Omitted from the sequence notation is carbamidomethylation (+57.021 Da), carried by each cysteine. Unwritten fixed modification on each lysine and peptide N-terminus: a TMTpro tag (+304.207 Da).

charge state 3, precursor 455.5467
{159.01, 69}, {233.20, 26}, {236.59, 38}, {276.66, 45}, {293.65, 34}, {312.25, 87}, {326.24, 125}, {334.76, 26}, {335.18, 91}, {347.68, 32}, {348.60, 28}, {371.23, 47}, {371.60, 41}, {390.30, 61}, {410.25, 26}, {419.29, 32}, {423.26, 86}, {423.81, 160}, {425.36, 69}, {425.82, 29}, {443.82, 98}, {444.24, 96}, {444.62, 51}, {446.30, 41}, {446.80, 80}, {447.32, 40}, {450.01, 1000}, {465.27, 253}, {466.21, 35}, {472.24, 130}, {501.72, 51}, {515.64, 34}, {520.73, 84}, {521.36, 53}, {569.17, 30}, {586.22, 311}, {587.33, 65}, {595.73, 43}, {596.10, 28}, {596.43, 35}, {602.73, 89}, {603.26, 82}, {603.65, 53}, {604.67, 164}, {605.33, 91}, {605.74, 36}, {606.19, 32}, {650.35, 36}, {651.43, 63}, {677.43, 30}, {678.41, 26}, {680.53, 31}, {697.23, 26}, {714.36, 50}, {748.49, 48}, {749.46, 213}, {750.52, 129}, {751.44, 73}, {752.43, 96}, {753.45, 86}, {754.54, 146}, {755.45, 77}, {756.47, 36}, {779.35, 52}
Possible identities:
  CWQNHCR [0.99]
Mods: only the fixed ones
Chemical formula: C50[13C]7H86N18[15N]2O15S2
Monoisotopic mass: 1363.6198 Da
Error: -1.2 ppm
Matched intensity: 21%
Cleavages seen: 5 of 6
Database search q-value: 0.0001
Organism: Homo sapiens
Order not shown by the fragments: C6-R7
Fragment matches: b2(2+) (326.24) | y2 (335.18) | b1 (465.27) | b1 isotope (466.21) | y3 (472.24) | y4 (586.22) | y4 isotope (587.33) | b2 (651.43) | y5 (714.36) | b3 (779.35)

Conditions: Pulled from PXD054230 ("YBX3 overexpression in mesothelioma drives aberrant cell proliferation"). organism=Homo sapiens. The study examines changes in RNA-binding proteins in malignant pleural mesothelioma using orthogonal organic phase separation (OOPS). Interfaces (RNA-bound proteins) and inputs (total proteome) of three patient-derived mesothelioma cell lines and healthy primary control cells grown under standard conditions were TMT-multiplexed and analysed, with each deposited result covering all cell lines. Sample conditions: material: cultured cells; mixed conditions: mesothelioma patient-derived cell lines 7T, 8T, 13T and healthy primary control cells. Proteolysis: trypsin. Acquisition: CID on Orbitrap Fusion Lumos. Fragment tolerance: 0.5 m/z.